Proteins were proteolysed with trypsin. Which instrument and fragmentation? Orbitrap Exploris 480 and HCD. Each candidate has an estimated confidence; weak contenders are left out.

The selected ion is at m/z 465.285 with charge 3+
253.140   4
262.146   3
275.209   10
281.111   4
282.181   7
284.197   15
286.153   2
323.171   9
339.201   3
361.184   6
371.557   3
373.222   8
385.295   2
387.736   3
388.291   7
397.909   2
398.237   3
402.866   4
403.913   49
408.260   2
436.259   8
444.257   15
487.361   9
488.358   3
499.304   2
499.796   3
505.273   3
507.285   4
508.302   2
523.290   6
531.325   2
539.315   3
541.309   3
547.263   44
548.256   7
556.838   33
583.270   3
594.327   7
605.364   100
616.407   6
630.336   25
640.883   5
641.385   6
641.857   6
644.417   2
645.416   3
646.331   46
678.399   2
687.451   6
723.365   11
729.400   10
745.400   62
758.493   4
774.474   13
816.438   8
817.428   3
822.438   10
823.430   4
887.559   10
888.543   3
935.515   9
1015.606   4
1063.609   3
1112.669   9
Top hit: IAPPQISAEVLKK
Conf.: secure
Modified residues: none
Theoretical neutral mass: 1392.8341 Da
Intensity explained: 47%
Backbone bonds with an ion: 11 of 12
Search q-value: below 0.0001
Observed mass: 1392.833 Da
Matched peaks: 275.209 (y2), 388.291 (y3), 487.361 (y4), 616.407 (y5), 687.451 (y6), 774.474 (y7), 387.736 (y7^2), 887.559 (y8), 1015.606 (y9), 508.302 (y9^2), 1112.669 (y10), 556.838 (y10^2), 605.364 (y11^2), 403.913 (y11^3), 640.883 (y12^2), 282.181 (b3), 507.285 (b5), 499.304 (y9-H2O^2), 499.796 (y9-NH3^2), 323.171 (internal PPQ), 339.201 (internal PQI), 436.259 (internal PPQI), 523.290 (internal PPQIS), 594.327 (internal PPQISA), 641.385 (y12^2 iso1)
Apparently also in the isolation window: LSVWAPTR/2 at m/z 465.26, with 373.222 (y3), 444.257 (y4), 630.336 (y5), 729.400 (y6), 816.438 (y7)